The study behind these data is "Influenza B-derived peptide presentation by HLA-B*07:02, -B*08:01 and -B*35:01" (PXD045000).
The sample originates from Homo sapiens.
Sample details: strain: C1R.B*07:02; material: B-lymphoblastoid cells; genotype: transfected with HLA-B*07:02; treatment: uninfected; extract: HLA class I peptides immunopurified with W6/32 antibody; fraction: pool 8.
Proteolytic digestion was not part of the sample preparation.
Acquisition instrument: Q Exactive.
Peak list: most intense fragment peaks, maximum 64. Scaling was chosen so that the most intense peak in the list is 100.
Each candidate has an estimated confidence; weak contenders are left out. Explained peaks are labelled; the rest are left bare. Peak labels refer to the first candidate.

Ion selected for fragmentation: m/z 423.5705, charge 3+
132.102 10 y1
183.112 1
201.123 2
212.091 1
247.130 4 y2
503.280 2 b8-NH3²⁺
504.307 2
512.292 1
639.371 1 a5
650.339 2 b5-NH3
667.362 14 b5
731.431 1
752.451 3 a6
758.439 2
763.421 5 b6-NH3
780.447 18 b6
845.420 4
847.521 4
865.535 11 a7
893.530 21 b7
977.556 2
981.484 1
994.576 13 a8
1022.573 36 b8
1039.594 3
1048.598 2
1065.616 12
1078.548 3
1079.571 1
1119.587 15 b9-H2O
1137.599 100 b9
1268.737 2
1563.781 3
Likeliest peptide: RPRQEIIEDL - secure
Modified residues: none
Chemical formula: C54H93N17O18
Monoisotopic mass: 1267.6884 Da
Mass error: +1.0 ppm
Intensity explained: 85%
Protein match: Protein argonaute-1 (AGO1, Q9UL18)
Precursor neutral mass: 1267.690 Da